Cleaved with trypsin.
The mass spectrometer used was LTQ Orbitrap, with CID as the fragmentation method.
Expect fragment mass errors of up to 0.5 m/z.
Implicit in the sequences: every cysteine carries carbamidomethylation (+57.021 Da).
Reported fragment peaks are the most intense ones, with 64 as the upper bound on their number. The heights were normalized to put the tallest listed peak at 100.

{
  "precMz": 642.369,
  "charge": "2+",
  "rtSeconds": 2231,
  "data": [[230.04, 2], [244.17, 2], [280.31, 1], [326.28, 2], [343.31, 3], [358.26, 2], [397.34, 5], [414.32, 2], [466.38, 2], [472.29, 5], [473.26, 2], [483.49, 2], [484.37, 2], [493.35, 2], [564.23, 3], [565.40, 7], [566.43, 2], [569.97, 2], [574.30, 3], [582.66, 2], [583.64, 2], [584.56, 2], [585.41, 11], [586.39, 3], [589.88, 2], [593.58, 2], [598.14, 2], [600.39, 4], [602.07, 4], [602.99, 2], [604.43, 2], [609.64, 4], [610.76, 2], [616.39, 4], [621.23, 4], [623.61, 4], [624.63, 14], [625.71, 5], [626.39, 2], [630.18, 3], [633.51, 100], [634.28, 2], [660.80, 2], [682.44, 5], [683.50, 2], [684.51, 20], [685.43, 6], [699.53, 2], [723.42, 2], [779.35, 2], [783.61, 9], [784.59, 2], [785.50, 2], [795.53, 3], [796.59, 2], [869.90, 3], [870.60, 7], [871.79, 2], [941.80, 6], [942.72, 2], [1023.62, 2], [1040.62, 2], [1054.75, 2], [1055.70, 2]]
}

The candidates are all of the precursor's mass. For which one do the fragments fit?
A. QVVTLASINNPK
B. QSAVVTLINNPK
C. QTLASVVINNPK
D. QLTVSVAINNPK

Answer: C
The number of matched b and y ions is 6 for A, 7 for B, 15 for C and 8 for D.

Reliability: 0.99
Annotated peaks: 358.26 = y3, 472.29 = y4, 585.41 = y5, 684.51 = y6, 783.61 = y7, 870.60 = y8, 1054.75 = y10, 343.31 = b3, 600.39 = b6, 699.53 = b7, 1040.62 = b10, 397.34 = b4-NH3, 484.37 = b5-NH3, 682.44 = b7-NH3, 795.53 = b8-NH3, 633.51 = prec-H2O²⁺, 473.26 = y4 iso1, 586.39 = y5 iso1, 683.50 = b7-NH3 iso1, 685.43 = y6 iso1, 796.59 = b8-NH3 iso1, 871.79 = y8 iso1, 1055.70 = y10 iso1